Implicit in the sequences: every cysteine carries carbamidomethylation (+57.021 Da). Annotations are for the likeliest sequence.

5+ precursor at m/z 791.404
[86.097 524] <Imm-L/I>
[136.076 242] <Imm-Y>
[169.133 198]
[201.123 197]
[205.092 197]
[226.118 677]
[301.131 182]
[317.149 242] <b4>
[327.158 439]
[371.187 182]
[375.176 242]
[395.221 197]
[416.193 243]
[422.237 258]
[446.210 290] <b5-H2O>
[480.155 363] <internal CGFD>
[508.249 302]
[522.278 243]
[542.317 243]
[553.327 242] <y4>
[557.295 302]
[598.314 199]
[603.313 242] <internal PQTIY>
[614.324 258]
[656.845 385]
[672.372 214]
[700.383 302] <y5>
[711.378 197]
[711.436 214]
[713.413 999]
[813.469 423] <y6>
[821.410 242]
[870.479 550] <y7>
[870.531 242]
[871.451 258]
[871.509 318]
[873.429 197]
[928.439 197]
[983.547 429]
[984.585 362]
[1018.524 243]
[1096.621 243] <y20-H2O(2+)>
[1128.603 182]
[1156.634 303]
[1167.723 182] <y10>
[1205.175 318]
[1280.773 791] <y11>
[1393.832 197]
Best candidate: GTASFPQTIYCGFDPTADSLHVGHLLALLGLFHLQR, probability 60%
Precursor neutral mass: 3951.984 Da

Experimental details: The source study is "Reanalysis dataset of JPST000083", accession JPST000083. The origin of the sample is Homo sapiens. The sample: strain: 414C2 induced pluripotent stem cell line; material: cells. Digestion of the proteins employed trypsin. The experiment used TripleTOF 5600 as its mass spectrometer.